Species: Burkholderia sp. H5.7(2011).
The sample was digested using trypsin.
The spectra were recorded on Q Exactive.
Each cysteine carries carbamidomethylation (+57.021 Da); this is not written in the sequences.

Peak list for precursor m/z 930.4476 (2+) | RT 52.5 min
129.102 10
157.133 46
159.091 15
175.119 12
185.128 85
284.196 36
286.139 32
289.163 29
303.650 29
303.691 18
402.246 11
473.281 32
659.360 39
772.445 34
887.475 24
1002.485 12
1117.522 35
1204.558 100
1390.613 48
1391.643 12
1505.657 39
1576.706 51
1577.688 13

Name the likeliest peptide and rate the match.
1. ALVADWSDDDIWALNR, very high

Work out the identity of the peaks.
y1 +R (175.119), y2 +N (289.163), y3 +L (402.246), y4 +A (473.281), y5 +W (659.360), y6 +I (772.445), y7 +D (887.475), y8 +D (1002.485), y9 +D (1117.522), y10 +S (1204.558), y12 +DW (1505.657), y13 +A (1576.706), b2 +AL (185.128), b3 +V (284.196), a2 (157.133), VAD internal (286.139), imm(W) (159.091)

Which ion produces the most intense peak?
At m/z 1204.558: y10, corresponding to the last 10 residues (SDDDIWALNR), charge 1+.

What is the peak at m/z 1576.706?
The signal at m/z 1576.706 is annotated y13: the last 13 residues (ADWSDDDIWALNR), charge 1+.